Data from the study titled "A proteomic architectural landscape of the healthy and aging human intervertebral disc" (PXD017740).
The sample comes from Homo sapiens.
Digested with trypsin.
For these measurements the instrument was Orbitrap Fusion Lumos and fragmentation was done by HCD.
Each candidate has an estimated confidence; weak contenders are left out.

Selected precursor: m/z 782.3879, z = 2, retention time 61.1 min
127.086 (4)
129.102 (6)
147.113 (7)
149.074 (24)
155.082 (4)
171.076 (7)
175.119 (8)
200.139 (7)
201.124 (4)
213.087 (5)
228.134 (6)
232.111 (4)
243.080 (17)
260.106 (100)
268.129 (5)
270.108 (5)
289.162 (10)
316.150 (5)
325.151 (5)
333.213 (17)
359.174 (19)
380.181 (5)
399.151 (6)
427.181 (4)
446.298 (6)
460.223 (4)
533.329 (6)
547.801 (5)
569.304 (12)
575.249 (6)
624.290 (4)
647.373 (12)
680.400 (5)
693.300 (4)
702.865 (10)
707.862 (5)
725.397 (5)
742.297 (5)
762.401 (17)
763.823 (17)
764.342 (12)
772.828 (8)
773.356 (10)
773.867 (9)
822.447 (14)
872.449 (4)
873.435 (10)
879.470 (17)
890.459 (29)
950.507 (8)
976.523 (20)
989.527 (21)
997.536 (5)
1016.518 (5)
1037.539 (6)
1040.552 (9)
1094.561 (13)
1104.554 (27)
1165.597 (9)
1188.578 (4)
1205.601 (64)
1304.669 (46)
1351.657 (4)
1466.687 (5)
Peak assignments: b2+ at 260.11, y11+ at 1205.60, y12+ at 1304.67, y8+ at 890.46, y10+ at 1104.55, y9+ at 989.53, b3+ at 359.17, y7+ at 762.40, y3+ at 333.21, b2-NH3+ at 243.08, y6+ at 647.37, y8-NH3+ at 873.44, precursor-NH3++ at 773.87, y1+ at 147.11, QV-CO internal at 200.14, b5+ at 575.25, y1-H2O+ at 129.10, y4+ at 446.30, QV internal at 228.13, y5+ at 533.33, VTD internal at 316.15, y13-H2O++ at 707.86, VT internal at 201.12, a2+ at 232.11, b4+ at 460.22, y11-NH3+ at 1188.58, y8-H2O+ at 872.45
Call: MQVTDVQDNSISVK
Estimated confidence: 0.99
Alternatives: none
Modifications: none | Mass error: +0.1 ppm | Explained intensity: 60% | Bond coverage: 11 of 13 | Termini: one end was not made by the enzyme | Residues whose order the peaks leave open: M1-Q2, S12-V13